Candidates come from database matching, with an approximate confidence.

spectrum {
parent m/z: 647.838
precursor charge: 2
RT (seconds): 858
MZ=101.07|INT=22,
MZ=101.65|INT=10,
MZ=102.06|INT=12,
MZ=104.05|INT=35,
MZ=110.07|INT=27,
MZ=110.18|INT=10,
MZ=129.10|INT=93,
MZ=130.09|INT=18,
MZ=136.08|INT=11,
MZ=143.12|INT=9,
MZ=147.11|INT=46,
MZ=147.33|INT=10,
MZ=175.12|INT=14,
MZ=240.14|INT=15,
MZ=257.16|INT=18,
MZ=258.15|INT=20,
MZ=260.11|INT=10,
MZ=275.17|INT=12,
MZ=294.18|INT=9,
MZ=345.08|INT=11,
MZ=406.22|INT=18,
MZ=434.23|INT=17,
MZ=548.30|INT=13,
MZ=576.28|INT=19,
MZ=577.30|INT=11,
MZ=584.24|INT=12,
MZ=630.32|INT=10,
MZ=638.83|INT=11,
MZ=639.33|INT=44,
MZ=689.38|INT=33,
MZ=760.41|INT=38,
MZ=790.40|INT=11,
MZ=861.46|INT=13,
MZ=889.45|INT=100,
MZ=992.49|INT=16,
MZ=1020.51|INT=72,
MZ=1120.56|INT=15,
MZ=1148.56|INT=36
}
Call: RQQYLAEMQK, very high
Calculated monoisotopic mass: 1293.6500 Da
Bonds covered: 6 of 9
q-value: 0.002
Observed mass: 1293.661 Da
Order not shown by the fragments: R1-Y4
Ions assigned: 889.45 b7, 129.10 y1-H2O, 1020.51 b8, 147.11 y1, 639.33 p-NH3^2, 760.41 b6, 1148.56 b9, 104.05 immonium M, 689.38 b5, 101.07 immonium Q, 258.15 y2-NH3, 576.28 b4, 130.09 y1-NH3, 406.22 y3, 257.16 y2-H2O, 992.49 y8-H2O, 1120.56 y9-H2O, 861.46 a7, 548.30 a4, 275.17 y2, 102.06 immonium E, 136.08 immonium Y, 638.83 p-H2O^2, 260.11 int(MQ)

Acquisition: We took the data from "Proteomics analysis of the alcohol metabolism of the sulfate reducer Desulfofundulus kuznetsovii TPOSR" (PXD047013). Species: Desulfofundulus sp. TPOSR. Proteolytic enzyme: trypsin. Instrument and fragmentation method: Orbitrap Exploris 480, HCD.